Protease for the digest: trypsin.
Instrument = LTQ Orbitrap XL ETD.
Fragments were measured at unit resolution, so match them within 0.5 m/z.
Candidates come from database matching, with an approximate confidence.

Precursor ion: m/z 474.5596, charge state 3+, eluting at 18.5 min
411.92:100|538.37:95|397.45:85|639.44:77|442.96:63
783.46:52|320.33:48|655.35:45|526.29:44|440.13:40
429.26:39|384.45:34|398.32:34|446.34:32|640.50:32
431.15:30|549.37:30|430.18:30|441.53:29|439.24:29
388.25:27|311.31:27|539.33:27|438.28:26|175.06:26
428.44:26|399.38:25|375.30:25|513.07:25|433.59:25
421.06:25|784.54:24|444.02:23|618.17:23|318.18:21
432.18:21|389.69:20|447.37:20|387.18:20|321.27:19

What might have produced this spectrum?
(-17.03)-QREEEKTAYER (prob. 99%)

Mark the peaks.
* 175.06 = y1 +R
* 538.37 = y4 +AYE
* 639.44 = y5 +T
* 320.33 = y5++
* 384.45 = y6++ +K
* 526.29 = b4
* 655.35 = b5 +E
* 783.46 = b6 +K
* 442.96 = b7++ +T
* 311.31 = y5-H2O++
* 375.30 = y6-H2O++
* 539.33 = y4 isotope
* 640.50 = y5 isotope
* 784.54 = b6 isotope